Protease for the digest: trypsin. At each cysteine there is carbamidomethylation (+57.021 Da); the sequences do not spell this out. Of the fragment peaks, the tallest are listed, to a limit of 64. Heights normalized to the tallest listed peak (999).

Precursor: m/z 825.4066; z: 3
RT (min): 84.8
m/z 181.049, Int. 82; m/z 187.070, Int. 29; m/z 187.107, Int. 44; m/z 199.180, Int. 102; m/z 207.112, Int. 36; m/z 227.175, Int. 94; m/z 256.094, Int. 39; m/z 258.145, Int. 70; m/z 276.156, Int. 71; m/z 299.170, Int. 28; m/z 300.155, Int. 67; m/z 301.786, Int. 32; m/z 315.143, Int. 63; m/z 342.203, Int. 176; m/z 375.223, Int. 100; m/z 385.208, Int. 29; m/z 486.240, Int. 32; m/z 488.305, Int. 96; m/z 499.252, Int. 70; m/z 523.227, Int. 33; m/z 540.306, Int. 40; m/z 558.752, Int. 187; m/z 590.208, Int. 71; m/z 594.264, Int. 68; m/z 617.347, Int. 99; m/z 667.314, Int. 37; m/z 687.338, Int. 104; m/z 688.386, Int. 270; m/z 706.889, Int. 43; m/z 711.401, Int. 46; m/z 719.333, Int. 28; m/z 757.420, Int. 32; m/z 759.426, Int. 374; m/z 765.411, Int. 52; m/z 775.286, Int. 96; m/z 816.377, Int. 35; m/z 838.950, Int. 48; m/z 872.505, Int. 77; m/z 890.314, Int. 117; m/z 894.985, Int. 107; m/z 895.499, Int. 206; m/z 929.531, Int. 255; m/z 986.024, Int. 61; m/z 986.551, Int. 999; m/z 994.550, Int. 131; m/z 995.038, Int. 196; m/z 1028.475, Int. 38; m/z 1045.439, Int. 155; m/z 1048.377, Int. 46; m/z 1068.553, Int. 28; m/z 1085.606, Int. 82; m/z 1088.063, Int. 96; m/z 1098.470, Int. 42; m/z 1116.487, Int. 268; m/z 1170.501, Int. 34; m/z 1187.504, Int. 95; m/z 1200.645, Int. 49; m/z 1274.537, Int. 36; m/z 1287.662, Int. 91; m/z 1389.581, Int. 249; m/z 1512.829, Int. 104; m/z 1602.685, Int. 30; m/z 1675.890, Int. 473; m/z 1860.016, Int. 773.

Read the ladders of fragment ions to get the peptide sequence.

The precursor sits at m/z 825.4066 with charge 3+, so the neutral mass is 2473.198 Da.

Here is the y series, read from the C-terminus and starting from water plus a proton (19.018):
y2 276.156: +257.138 = a mass that would fit E + K, or R + T
y3 375.223: +99.067 = V
y4 488.305: +113.082 = L/I
y5 617.347: +129.042 = E
y6 688.386: +71.039 = A
y7 759.426: +71.040 = A
y8 872.505: +113.079 = L/I
y9 929.531: +57.026 = G
y10 986.551: +57.020 = G
y11 1085.606: +99.055 = V
y12 1200.645: +115.039 = D
y13 1287.662: +87.017 = S
Between the last y ion and the whole peptide (MH+): 1186.54 = a gap, not read here

Reading the b ions from the N-terminus, with a proton (1.007) as the start:
b2 227.175: +226.168 = a gap consistent with L/I + L/I
b3 342.203: +115.028 = D
b5 540.306: +198.103 = a mass that would fit P + T
b6 687.338: +147.032 = M(+15.99)
b7 816.377: +129.039 = E
b9 1045.439: +229.062 = a mass that would fit D + N
b10 1116.487: +71.048 = A
b12 1274.537: +158.050 = a mass that would fit A + S, or G + T
b13 1389.581: +115.044 = D
b? 1602.685: +213.104 = a mass that would fit G + R, or N + V

b 1116.487 plus y 1287.662 differs from the neutral mass plus two protons by 71.06 = A

The steps fix [226.168 Da]D[198.103 Da]M[+15.9949]E[229.062 Da]AASDVGGLAAELV[257.138 Da], where a mass stands for residues that they leave open. Leu and Ile weigh the same, so both are written L.

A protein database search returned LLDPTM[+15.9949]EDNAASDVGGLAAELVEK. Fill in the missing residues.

The gap of 226.168 is LL, calculated 226.168.
The gap of 198.103 is PT, calculated 198.100.
The gap of 229.062 is DN, calculated 229.070.
The gap of 257.138 is EK, calculated 257.138.
Whole peptide: calculated 2473.189 Da, measured 2473.198.

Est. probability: 99%
Peak identities: a2 (199.18), b2 (227.18), y2-H2O (258.15), y2 (276.16), int. GGLA (299.17), b3 (342.20), y3 (375.22), int. LAAE (385.21), y4 (488.31), b5 (540.31), int. PTM[+15.9949]ED (590.21), y5 (617.35), b6 (687.34), y6 (688.39), y7 (759.43), b7 (816.38), y8 (872.51), y9 (929.53), y10 (986.55), b9 (1045.44), y11 (1085.61), b10-H2O (1098.47), b10 (1116.49), b11-NH3 (1170.50), b11 (1187.50), y12 (1200.65), b12 (1274.54), y13 (1287.66), b13 (1389.58), b16 (1602.69)
Probable second peptide in the scan: EGIWQAIYTGGIVLPRPVSTCR (3+), giving b2 (187.07), b3 (300.16), y4 (523.23), y14 (1512.83), y15 (1675.89), y17 (1860.02)